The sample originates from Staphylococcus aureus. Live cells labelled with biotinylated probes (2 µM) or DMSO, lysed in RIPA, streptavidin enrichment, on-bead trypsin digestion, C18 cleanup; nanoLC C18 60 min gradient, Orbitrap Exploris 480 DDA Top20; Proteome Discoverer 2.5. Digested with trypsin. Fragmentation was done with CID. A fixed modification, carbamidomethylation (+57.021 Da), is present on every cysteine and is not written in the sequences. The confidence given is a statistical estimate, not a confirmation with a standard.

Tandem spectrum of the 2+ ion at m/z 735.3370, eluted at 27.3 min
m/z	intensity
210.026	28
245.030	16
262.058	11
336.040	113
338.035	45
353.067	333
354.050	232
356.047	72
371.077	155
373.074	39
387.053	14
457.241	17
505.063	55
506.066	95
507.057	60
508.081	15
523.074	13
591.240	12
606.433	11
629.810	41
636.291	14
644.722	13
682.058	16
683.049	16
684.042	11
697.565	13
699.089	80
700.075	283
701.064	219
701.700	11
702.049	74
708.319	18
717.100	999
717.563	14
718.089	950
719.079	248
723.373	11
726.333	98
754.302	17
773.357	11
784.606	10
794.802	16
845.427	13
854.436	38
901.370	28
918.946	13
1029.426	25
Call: QALGAQFYDDEGR
Match probability: 75%
Other possibilities: another sequence or form [25%]
Observed mass: 1468.659 Da
Fragment matches: y5 at 591.240, p-H2O++ at 726.333, y6 at 754.302, y7 at 901.370, y8 at 1029.426